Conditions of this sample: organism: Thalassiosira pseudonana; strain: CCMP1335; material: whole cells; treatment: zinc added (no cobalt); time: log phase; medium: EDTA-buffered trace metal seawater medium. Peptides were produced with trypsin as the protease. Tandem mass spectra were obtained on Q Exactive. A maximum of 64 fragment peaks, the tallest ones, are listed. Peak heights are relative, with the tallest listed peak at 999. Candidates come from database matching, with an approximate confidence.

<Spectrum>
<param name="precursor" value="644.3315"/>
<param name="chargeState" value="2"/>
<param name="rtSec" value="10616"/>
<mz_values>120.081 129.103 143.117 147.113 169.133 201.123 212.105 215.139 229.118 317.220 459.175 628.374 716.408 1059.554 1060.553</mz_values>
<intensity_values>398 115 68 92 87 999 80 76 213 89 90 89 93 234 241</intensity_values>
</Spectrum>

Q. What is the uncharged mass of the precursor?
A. M = (m/z − 1.00728) × 2 = 1286.648 Da.

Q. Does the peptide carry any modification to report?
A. Nope.

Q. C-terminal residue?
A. Lysine, symbol K.

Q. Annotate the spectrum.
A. 147.113 [y1], 317.220 [y3], 716.408 [y6], 1059.554 [y9], 229.118 [b2], 459.175 [b4], 129.103 [y1-H2O], 201.123 [a2], 1060.553 [y9 isotope]

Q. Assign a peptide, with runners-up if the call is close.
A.
1. DIDDIVNWGIK 0.99

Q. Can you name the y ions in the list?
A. y1, y3, y6 and y9.

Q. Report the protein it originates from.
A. Pyruvate kinase (PYK1, B8BZT6, Thalassiosira pseudonana), residues 206 to 216.